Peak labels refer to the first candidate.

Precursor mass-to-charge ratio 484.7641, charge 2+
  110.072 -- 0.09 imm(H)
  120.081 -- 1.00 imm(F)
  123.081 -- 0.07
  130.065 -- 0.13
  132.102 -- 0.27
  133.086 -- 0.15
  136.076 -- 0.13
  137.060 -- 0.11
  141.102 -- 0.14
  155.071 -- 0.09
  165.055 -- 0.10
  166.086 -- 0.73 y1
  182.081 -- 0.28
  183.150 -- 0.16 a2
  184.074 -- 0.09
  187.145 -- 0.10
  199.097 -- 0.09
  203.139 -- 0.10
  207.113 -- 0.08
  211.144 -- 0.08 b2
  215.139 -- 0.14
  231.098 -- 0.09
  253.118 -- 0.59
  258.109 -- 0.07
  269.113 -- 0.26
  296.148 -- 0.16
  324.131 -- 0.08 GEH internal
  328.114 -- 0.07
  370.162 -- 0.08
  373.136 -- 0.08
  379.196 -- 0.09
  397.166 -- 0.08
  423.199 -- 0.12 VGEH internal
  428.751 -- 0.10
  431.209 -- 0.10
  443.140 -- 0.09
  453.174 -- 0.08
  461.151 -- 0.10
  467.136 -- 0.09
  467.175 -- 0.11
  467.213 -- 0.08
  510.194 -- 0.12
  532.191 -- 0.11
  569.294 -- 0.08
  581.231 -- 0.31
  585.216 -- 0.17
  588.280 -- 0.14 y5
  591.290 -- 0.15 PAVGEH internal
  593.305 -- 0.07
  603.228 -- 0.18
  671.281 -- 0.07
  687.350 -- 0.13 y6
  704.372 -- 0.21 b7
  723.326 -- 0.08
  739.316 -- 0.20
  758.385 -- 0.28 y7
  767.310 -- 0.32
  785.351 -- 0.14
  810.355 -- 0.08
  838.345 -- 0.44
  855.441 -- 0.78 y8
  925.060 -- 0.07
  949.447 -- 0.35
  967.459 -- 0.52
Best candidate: LPAVGEHVF 0.85; or LPENHIVF 0.10
Mods: none
Elemental formula: C46H69N11O12
Theoretical neutral mass: 967.5127 Da
Explained intensity: 34%
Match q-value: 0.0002
Source protein: E3 SUMO-protein ligase CBX4 (CBX4, O00257)
Protein's organism: Homo sapiens
Residues whose order the peaks leave open: G5-H7

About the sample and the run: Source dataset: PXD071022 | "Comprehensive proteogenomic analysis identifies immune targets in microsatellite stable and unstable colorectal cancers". The sample was prepared from Homo sapiens. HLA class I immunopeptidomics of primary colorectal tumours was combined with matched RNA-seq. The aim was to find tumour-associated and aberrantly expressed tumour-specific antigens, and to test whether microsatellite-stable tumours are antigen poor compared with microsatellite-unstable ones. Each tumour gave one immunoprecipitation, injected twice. Experimental condition: material: primary tumor tissue (rectum); clinical group: rectum adenocarcinoma; extract: HLA class I peptides (W6/32 immunoprecipitation). Digestion protocol: none (no protease). Acquisition was done on Orbitrap Ascend.